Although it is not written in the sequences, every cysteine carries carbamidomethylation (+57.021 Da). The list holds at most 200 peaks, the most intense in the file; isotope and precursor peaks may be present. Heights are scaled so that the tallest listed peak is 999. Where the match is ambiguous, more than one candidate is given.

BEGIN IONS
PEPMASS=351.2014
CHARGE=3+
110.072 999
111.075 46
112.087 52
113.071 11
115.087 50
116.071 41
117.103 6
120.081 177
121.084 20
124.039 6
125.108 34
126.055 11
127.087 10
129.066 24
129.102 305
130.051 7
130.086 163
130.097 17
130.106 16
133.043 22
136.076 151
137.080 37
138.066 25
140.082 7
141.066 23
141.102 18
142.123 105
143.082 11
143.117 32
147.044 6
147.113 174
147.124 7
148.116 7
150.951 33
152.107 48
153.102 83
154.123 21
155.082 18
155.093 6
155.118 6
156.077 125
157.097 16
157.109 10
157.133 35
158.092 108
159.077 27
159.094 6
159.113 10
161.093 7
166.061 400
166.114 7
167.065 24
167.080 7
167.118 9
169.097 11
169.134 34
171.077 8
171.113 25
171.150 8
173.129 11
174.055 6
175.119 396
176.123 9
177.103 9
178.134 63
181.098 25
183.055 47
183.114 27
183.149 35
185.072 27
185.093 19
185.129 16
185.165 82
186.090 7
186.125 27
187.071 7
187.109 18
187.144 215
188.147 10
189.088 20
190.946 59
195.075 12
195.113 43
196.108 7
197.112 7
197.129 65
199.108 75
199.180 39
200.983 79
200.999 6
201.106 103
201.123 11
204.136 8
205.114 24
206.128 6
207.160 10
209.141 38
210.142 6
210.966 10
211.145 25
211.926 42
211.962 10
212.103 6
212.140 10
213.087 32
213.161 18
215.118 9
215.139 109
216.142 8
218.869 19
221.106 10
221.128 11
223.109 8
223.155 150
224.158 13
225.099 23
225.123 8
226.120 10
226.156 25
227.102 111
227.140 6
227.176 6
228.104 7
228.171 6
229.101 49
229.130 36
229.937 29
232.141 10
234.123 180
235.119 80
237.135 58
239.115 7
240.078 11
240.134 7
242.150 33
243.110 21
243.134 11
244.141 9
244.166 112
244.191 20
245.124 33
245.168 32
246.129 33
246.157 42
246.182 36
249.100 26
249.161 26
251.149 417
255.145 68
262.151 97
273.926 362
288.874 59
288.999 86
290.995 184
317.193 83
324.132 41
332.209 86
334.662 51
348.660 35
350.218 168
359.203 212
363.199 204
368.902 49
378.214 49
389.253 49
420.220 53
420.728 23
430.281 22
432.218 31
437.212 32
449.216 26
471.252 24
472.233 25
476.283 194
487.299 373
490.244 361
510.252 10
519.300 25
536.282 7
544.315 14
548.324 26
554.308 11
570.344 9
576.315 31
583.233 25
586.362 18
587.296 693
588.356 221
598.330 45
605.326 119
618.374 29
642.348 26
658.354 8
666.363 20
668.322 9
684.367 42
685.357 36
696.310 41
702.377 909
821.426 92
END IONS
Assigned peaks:
immonium H	110.072
y(6)	702.377
y(1)	175.119
y(3)	363.199
y(4)	476.283
y(5)	605.326
y(1)-NH3	158.092
y(2)	262.151
y(7)-H2O	821.426
b(3)-H2O	332.209
a(2)	185.165
y(7)²⁺	420.220
immonium R-NH3	112.087
immonium H isotope	111.075
y(6)-H2O	684.367
y(6)-NH3	685.357
y(2)-NH3	245.124
b(5)	576.315
b(2)	213.161
y(1)-H2O	157.109
y(1) isotope	176.123
y(2)-H2O	244.141
y(1)-NH3 isotope	159.094
Proposed sequence: VIHPELTSR
Reliability: high, 99%
Modified residues: none; Elemental formula: C46H78N14O14; Calculated monoisotopic mass: 1050.5822 Da; Mass error: +0.2 ppm; Intensity explained: 28%; Order not shown by the fragments: V1-I2

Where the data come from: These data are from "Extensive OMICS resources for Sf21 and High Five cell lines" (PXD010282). The study's record names Spodoptera frugiperda and Trichoplusia ni. Enzymatic digestion was performed using trypsin. Where isotope peaks gave a fragment's charge, it was converted to its singly charged m/z.